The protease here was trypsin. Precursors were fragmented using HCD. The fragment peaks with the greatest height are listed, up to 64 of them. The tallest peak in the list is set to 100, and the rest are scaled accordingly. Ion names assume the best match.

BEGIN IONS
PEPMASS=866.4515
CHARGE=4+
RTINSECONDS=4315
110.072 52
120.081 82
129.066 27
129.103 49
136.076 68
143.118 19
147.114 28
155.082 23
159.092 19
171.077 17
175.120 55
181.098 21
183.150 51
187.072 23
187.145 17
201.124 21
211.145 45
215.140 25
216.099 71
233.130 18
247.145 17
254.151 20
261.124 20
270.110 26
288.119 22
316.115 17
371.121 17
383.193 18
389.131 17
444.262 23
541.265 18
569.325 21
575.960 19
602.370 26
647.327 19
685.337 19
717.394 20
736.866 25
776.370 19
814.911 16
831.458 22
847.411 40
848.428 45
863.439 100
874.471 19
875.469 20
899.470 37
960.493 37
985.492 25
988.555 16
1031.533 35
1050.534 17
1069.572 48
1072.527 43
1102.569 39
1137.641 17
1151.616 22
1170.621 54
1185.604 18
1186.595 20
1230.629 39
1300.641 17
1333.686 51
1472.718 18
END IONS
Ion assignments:
- 175.120: y1
- 602.370: y6
- 717.394: y7
- 848.428: y8
- 985.492: y9
- 1072.527: y10
- 1185.604: y11
- 1300.641: y12
- 1472.718: y14
- 736.866: y14^2+
- 814.911: y16^2+
- 863.439: y17^2+
- 575.960: y17^3+
- 216.099: b2
- 254.151: internal PGV
- 270.110: internal TAD-18
- 288.119: internal TAD
- 541.265: internal PGVTAD
- 110.072: imm. H
- 136.076: imm. Y
Sequence: TNPLVSVLHLYDVANTPGVTADISHMDTGAVVR
How sure: high
Molecular formula: C151H244N42O49S
Share of listed intensity explained: 37%
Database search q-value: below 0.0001
Precursor neutral mass: 3461.777 Da
Order not shown by the fragments: T1-N2, P3-T16, G18-V19, T20-A21, T28-V32